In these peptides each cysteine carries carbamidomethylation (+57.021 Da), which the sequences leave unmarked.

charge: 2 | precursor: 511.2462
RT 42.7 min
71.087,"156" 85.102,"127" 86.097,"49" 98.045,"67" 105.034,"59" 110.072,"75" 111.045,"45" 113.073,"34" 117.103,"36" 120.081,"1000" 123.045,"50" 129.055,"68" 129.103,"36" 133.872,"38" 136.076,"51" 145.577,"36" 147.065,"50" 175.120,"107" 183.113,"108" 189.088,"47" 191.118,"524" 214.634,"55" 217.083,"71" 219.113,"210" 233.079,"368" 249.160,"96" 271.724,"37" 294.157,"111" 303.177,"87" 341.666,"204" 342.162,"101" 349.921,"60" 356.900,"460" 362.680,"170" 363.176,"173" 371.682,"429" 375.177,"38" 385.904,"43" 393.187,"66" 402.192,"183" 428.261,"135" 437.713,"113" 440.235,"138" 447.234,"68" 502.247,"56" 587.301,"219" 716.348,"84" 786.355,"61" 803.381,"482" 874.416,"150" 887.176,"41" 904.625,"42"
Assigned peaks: 110.072 = imm. H, 120.081 = imm. F, 175.120 = y1, 189.088 = internal SE-CO, 191.118 = a2, 217.083 = internal SE, 219.113 = b2, 294.157 = y4²⁺, 303.177 = y2, 393.187 = y6-H2O²⁺, 402.192 = y6²⁺, 437.713 = y7²⁺, 440.235 = y3, 502.247 = prec-H2O²⁺, 587.301 = y4, 716.348 = y5, 786.355 = y6-NH3, 803.381 = y6, 874.416 = y7
ID: FASEFHQR [very high]
Modifications: none | Chemical formula: C46H64N14O13 | Calculated monoisotopic mass: 1020.4777 Da | Precursor error: +0.1 ppm | Explained intensity: 52% | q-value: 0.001 | Neutral mass: 1020.478 Da | Order not fixed by the main ion series: none

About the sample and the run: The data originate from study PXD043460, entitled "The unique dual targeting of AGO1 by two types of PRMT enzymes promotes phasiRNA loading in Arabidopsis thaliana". The analysed material came from Arabidopsis thaliana. The study examines arginine methylation of the Arabidopsis silencing effector AGO1 and the PRMT enzymes responsible. An AGO1 protein band excised from SDS-PAGE was digested and analysed by LC-MS/MS to map symmetric and asymmetric arginine dimethylation sites. Digestion protease: trypsin. Measurements were performed with Q Exactive as the instrument.